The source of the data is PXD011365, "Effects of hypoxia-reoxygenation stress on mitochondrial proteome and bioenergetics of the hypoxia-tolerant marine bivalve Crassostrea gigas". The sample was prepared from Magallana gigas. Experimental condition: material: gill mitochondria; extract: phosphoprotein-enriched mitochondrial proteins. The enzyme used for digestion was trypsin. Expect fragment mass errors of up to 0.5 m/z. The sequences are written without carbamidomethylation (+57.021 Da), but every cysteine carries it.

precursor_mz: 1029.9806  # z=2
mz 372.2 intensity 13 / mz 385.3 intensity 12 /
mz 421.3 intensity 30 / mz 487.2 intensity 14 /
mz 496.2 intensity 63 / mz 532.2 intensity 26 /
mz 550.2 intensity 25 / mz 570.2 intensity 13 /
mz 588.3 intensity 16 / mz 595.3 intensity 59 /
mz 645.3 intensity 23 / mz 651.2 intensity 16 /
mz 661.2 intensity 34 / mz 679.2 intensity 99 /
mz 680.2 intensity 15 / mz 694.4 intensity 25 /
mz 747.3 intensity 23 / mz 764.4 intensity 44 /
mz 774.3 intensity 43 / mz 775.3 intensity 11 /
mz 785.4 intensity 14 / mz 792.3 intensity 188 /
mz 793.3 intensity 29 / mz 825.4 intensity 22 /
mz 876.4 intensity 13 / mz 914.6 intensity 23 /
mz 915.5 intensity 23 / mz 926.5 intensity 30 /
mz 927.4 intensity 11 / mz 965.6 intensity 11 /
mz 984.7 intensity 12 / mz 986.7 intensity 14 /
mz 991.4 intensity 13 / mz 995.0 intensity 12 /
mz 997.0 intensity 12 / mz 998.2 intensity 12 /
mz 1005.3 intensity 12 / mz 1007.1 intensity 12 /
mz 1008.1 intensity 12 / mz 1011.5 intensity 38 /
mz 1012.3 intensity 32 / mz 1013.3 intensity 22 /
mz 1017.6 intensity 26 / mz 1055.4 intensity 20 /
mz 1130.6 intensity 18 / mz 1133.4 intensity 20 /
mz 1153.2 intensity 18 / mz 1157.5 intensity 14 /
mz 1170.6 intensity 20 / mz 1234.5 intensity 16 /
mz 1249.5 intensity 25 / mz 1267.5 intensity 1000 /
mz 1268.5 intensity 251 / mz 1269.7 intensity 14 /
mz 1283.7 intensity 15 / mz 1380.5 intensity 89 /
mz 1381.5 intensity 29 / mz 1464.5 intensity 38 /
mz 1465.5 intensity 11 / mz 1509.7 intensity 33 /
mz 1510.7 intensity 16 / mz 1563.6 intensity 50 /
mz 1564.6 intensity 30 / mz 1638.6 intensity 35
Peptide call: CFIEEIPDETMVVGTYR [99%]
Modifications: only the fixed ones
Intensity explained: 80%
Bonds covered: 9 of 16
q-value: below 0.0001
Protein match: GOLD domain-containing protein (A0A8W8IHB1)
Location: 32-48
Observed mass: 2057.947 Da
Order not fixed by the main ion series: C1-I3, P7-E9, G14-R17
Peak annotations:
mz 372.2 intensity 13 ? / mz 385.3 intensity 12 ? /
mz 421.3 intensity 30 ? / mz 487.2 intensity 14 ? /
mz 496.2 intensity 63 y4 / mz 532.2 intensity 26 b4-H2O /
mz 550.2 intensity 25 b4 / mz 570.2 intensity 13 ? /
mz 588.3 intensity 16 ? / mz 595.3 intensity 59 y5 /
mz 645.3 intensity 23 ? / mz 651.2 intensity 16 ? /
mz 661.2 intensity 34 b5-H2O / mz 679.2 intensity 99 b5 /
mz 680.2 intensity 15 b5 isotope / mz 694.4 intensity 25 y6 /
mz 747.3 intensity 23 ? / mz 764.4 intensity 44 a6 /
mz 774.3 intensity 43 b6-H2O / mz 775.3 intensity 11 b6-H2O isotope /
mz 785.4 intensity 14 ? / mz 792.3 intensity 188 b6 /
mz 793.3 intensity 29 b6 isotope / mz 825.4 intensity 22 y7 /
mz 876.4 intensity 13 ? / mz 914.6 intensity 23 ? /
mz 915.5 intensity 23 ? / mz 926.5 intensity 30 y8 /
mz 927.4 intensity 11 y8 isotope / mz 965.6 intensity 11 ? /
mz 984.7 intensity 12 ? / mz 986.7 intensity 14 ? /
mz 991.4 intensity 13 ? / mz 995.0 intensity 12 ? /
mz 997.0 intensity 12 ? / mz 998.2 intensity 12 ? /
mz 1005.3 intensity 12 ? / mz 1007.1 intensity 12 ? /
mz 1008.1 intensity 12 ? / mz 1011.5 intensity 38 ? /
mz 1012.3 intensity 32 ? / mz 1013.3 intensity 22 ? /
mz 1017.6 intensity 26 ? / mz 1055.4 intensity 20 ? /
mz 1130.6 intensity 18 ? / mz 1133.4 intensity 20 b9 /
mz 1153.2 intensity 18 ? / mz 1157.5 intensity 14 ? /
mz 1170.6 intensity 20 ? / mz 1234.5 intensity 16 b10 /
mz 1249.5 intensity 25 y11-H2O / mz 1267.5 intensity 1000 y11 /
mz 1268.5 intensity 251 y11 isotope / mz 1269.7 intensity 14 ? /
mz 1283.7 intensity 15 ? / mz 1380.5 intensity 89 y12 /
mz 1381.5 intensity 29 y12 isotope / mz 1464.5 intensity 38 b12 /
mz 1465.5 intensity 11 b12 isotope / mz 1509.7 intensity 33 y13 /
mz 1510.7 intensity 16 y13 isotope / mz 1563.6 intensity 50 b13 /
mz 1564.6 intensity 30 b13 isotope / mz 1638.6 intensity 35 y14